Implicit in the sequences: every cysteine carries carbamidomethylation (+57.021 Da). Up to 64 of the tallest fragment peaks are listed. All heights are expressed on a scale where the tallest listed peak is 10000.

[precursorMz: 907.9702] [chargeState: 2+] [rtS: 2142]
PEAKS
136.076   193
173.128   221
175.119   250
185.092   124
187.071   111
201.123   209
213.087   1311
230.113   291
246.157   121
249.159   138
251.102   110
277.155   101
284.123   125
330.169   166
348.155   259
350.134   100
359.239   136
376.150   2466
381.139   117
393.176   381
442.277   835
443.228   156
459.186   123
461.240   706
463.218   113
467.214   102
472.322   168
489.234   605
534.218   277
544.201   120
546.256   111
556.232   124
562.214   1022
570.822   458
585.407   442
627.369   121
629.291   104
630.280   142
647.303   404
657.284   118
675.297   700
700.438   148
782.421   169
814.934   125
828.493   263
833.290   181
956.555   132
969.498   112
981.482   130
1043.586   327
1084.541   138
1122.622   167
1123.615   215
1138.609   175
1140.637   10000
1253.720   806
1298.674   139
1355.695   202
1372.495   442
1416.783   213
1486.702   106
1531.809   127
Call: GEPDYIPSQQDILLAR (confidence 99%)
Matched intensity: 82%; From protein: Guanine nucleotide-binding protein subunit alpha-13 (GNA13, Q14344); Location: 185-200; Measured neutral mass: 1813.926 Da; Residues the ladder does not order: G1-E2
Fragment annotation: 136.076 imm. Y, 175.119 y1, 185.092 int. PS, 187.071 b2, 213.087 int. PD, 246.157 y2, 249.159 int. YI-CO, 277.155 int. YI, 284.123 b3, 359.239 y3, 376.150 int. PDY, 381.139 b4-H2O, 459.186 int. SQQD, 461.240 int. YIPS, 472.322 y4, 489.234 int. PDYI, 534.218 a5, 544.201 b5-H2O, 556.232 int. PSQQD, 562.214 b5, 570.822 y10++, 585.407 y5, 627.369 y11++, 647.303 a6, 657.284 b6-H2O, 675.297 b6, 700.438 y6, 814.934 y14++, 828.493 y7, 956.555 y8, 1043.586 y9, 1122.622 y10-H2O, 1123.615 y10-NH3, 1140.637 y10, 1253.720 y11, 1416.783 y12, 1531.809 y13

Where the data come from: The sample originates from Homo sapiens. Sample conditions: run type: fraction series; strain: Hep3B; material: cells; health: hepatocellular carcinoma; method: Q Exactive, data-dependent LC-MS/MS; fraction: fraction 2. Precursor fragmentation: HCD.